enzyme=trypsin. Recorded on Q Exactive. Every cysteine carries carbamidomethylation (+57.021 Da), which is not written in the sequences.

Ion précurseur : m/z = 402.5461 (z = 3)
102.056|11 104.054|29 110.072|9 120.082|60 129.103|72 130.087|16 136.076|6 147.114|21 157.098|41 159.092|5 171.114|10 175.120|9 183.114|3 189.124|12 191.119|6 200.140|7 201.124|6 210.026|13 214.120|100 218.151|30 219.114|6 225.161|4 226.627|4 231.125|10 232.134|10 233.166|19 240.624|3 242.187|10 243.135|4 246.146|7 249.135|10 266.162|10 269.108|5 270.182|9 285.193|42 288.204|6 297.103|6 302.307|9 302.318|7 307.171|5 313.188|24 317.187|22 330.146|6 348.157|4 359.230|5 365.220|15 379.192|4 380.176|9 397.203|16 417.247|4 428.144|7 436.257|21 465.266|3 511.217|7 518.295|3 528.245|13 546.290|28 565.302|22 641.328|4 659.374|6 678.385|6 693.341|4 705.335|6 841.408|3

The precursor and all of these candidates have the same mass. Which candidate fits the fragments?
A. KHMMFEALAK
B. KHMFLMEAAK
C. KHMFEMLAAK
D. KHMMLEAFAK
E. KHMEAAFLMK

Option D: KHMMLEAFAK.

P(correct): 99%
Annotated peaks: 147.114 = y1, 218.151 = y2, 365.220 = y3, 183.114 = y3 2+, 436.257 = y4, 565.302 = y5, 678.385 = y6, 266.162 = b2, 397.203 = b3, 528.245 = b4, 641.328 = b5, 841.408 = b7, 129.103 = y1-H2O, 130.087 = y1-NH3, 200.140 = y2-H2O, 201.124 = y2-NH3, 249.135 = b2-NH3, 379.192 = b3-H2O, 380.176 = b3-NH3, 511.217 = b4-NH3, 330.146 = EAF-H2O internal, 348.157 = EAF internal, 102.056 = Imm-E, 104.054 = Imm-M, 110.072 = Imm-H, 120.082 = Imm-F